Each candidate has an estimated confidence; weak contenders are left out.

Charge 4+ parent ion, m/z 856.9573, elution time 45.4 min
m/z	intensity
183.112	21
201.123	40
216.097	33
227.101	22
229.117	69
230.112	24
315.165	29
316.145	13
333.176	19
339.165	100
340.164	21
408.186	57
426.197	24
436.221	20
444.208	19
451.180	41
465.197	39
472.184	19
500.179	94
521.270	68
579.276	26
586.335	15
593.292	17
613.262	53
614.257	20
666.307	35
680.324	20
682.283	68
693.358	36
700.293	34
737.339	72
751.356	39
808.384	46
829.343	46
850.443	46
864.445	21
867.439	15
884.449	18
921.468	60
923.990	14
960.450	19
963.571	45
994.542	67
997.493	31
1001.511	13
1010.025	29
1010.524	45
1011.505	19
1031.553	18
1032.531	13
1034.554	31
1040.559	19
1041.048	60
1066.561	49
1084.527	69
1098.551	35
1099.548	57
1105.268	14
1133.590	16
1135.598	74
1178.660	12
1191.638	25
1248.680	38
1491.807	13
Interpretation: LDSQPELFIHIIPDKTNNTLTIIDSGIGMTK
Estimated confidence: probable
Modified residues: none
Chemical formula: C152H250N38O49S
Calculated monoisotopic mass: 3423.7960 Da
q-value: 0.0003
Precursor neutral mass: 3423.800 Da
Peaks accounted for: 201.123 -> a(2); 229.117 -> b(2); 315.165 -> int. SGIG; 316.145 -> b(3); 426.197 -> b(4)-H2O; 436.221 -> y(4); 444.208 -> b(4); 693.358 -> y(7); 808.384 -> y(8); 921.468 -> y(9); 994.542 -> y(27)^3; 1001.511 -> y(19)-NH3^2; 1010.025 -> y(19)^2; 1010.524 -> y(19)^2 M+1; 1034.554 -> y(10); 1066.561 -> y(20)^2; 1135.598 -> y(11); 1191.638 -> y(22)^2; 1248.680 -> y(12)

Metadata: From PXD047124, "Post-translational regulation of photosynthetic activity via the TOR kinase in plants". Source organism: Nicotiana benthamiana. Sample details: material: leaf; treatment: vehicle (DMSO). The digest was prepared with trypsin. The measurements used Q Exactive as the mass spectrometer and HCD for fragmentation.